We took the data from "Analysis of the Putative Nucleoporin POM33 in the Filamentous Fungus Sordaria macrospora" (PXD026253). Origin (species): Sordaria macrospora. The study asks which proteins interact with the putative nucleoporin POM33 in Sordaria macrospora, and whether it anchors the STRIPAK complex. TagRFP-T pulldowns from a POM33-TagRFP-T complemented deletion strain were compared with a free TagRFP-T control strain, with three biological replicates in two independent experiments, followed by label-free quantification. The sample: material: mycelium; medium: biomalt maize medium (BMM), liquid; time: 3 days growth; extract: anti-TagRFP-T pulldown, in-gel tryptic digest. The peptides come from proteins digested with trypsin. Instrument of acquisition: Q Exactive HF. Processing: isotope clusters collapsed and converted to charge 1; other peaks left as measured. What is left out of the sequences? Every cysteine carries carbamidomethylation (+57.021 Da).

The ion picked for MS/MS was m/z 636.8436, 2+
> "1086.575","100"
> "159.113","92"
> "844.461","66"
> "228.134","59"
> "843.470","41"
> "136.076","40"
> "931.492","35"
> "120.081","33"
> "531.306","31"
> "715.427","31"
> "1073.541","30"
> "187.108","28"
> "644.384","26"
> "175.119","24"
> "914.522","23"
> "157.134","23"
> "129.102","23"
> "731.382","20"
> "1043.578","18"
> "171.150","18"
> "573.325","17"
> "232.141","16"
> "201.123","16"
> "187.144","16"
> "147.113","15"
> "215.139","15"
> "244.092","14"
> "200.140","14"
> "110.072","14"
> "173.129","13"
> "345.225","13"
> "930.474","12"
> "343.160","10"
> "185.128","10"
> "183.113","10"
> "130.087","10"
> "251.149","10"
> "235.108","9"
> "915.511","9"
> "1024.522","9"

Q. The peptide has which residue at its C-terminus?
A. Arginine (R)

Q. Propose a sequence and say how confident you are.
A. SVGDAQALWIGR
Certainty: 0.90

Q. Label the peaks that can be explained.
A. 1086.58 -> y(10), 159.11 -> a(2), 531.31 -> y(4), 715.43 -> y(6), 187.11 -> b(2), 644.38 -> y(5), 175.12 -> y(1), 914.52 -> y(8), 157.13 -> int(AL-28), 232.14 -> y(2), 244.09 -> int(GDA), 345.23 -> y(3), 343.16 -> int(VGDA), 185.13 -> int(AL)

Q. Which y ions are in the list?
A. y1, y2, y3, y4, y5, y6, y8 and y10.